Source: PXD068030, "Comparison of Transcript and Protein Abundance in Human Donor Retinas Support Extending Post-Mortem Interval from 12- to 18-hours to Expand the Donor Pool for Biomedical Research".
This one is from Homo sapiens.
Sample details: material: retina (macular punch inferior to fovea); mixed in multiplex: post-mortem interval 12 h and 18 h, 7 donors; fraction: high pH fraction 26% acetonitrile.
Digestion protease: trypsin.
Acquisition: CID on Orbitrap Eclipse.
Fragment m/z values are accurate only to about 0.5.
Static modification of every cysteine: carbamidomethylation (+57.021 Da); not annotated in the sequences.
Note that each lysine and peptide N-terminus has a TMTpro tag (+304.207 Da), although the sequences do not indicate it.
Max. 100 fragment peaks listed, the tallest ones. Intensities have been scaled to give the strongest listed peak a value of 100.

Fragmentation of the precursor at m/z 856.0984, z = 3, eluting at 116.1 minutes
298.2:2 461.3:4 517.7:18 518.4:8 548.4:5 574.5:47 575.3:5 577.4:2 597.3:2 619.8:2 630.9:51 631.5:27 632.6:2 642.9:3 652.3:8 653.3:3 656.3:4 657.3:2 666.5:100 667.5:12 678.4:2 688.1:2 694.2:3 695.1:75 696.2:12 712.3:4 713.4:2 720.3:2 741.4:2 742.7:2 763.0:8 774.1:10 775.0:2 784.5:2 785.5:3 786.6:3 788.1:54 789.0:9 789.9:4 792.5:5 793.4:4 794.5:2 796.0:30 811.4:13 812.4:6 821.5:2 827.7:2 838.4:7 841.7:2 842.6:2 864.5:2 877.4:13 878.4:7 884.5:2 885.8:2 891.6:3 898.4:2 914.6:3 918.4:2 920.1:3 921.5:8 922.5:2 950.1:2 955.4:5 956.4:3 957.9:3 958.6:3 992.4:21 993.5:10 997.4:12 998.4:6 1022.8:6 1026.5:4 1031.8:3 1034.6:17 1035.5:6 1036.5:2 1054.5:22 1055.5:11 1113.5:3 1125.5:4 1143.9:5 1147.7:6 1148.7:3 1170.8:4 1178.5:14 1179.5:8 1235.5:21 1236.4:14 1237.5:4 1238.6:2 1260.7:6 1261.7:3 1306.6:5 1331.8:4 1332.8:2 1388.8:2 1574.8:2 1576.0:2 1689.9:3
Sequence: EDLMAGIIIAGWDPQEGGQVY
Match confidence: 90%
PTMs: only the fixed ones
Elemental formula: C109[13C]7H177N25[15N]2O36S
Calculated monoisotopic mass: 2565.2746 Da
Precursor error: -0.5 ppm
Cleavages seen: 10 of 20
Protein match: Proteasome subunit beta type-6 (PSMB6, P28072)
Location: 126-146
Taxon: Homo sapiens
Observed mass: 2565.273 Da
Assignments: 517.7 -> b7++ | 574.5 -> b8++ | 630.9 -> b9++ | 652.3 -> y6+ | 653.3 -> y6+ M+1 | 666.5 -> b10++ | 695.1 -> b11++ | 788.1 -> b12++ | 864.5 -> b5+ | 877.4 -> y8+ | 878.4 -> y8+ M+1 | 921.5 -> b6+ | 922.5 -> b6+ M+1 | 992.4 -> y9+ | 993.5 -> y9+ M+1 | 1034.6 -> b7+ | 1035.5 -> b7+ M+1 | 1147.7 -> b8+ | 1148.7 -> b8+ M+1 | 1178.5 -> y10+ | 1179.5 -> y10+ M+1 | 1235.5 -> y11+ | 1236.4 -> y11+ M+1 | 1260.7 -> b9+ | 1261.7 -> b9+ M+1 | 1306.6 -> y12+ | 1331.8 -> b10+ | 1332.8 -> b10+ M+1 | 1388.8 -> b11+ | 1574.8 -> b12+ | 1576.0 -> b12+ M+1 | 1689.9 -> b13+